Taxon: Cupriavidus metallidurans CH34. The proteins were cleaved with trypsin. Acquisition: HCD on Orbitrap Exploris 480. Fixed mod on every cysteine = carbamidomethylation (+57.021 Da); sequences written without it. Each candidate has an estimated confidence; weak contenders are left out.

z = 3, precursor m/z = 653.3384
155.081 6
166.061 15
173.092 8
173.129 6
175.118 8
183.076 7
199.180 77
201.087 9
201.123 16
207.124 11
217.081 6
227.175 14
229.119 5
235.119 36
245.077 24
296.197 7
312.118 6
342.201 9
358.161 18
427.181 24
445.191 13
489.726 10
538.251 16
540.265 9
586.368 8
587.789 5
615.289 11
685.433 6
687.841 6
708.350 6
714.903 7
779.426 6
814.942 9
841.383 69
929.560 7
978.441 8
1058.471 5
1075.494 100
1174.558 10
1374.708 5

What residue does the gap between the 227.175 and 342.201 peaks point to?
The peaks are 115.026 apart, matching aspartate (D) with residue mass 115.027.

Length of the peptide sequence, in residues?
It contains 17 residues.

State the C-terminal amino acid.
Residue: arginine (R).

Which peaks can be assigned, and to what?
175.118 y1 +R
615.289 y5
841.383 y7 +PE
978.441 y8 +H
489.726 y8^2
1075.494 y9 +P
538.251 y9^2
1174.558 y10 +V
587.789 y10^2
687.841 y12^2 +SL
227.175 b2 +LI
342.201 b3 +D
1058.471 y9-NH3
199.180 a2
173.129 int LS-CO
201.123 int LS
207.124 int PH-CO
217.081 int DE-CO
229.119 int ID
235.119 int PH
245.077 int DE
358.161 int IDE
445.191 int DELS

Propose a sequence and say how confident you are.
#1 LIDELSLVPHPEGGYYR | secure

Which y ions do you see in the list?
y1, y5, y7, y8, y9, y10 and y12.